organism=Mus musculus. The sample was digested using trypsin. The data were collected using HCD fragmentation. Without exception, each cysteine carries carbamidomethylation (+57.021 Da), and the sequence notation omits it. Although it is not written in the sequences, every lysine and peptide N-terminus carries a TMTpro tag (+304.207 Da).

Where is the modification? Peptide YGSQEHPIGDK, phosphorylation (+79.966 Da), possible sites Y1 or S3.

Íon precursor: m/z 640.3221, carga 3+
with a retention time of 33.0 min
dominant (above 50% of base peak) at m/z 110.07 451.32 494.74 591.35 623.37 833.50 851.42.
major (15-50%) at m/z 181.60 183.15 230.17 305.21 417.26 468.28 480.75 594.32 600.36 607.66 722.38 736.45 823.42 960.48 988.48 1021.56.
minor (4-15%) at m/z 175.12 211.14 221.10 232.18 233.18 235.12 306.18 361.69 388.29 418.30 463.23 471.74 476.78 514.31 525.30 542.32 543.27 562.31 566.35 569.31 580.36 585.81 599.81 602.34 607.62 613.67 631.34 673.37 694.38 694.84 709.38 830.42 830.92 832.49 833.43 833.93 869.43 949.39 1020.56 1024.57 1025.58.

S3 accounts for b1 at 468.28 and b2 at 525.30, which Y1 cannot do. Modification site S3, peptide YGS(+79.97)QEHPIGDK.

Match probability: 99%
Identified fragments: [(451.32, "y1"), (566.35, "y2"), (623.37, "y3"), (736.45, "y4"), (833.50, "y5"), (417.26, "y5++"), (468.28, "b1"), (525.30, "b2"), (949.39, "b5"), (476.78, "y6-H2O++"), (594.32, "b3-H3PO4"), (722.38, "b4-H3PO4"), (851.42, "b5-H3PO4"), (988.48, "b6-H3PO4"), (494.74, "b6-H3PO4++"), (543.27, "b7-H3PO4++"), (599.81, "b8-H3PO4++"), (607.66, "p-H3PO4+++"), (183.15, "internal-PI-CO"), (211.14, "internal-PI"), (235.12, "internal-HP"), (110.07, "Imm-H"), (305.21, "whole tag")]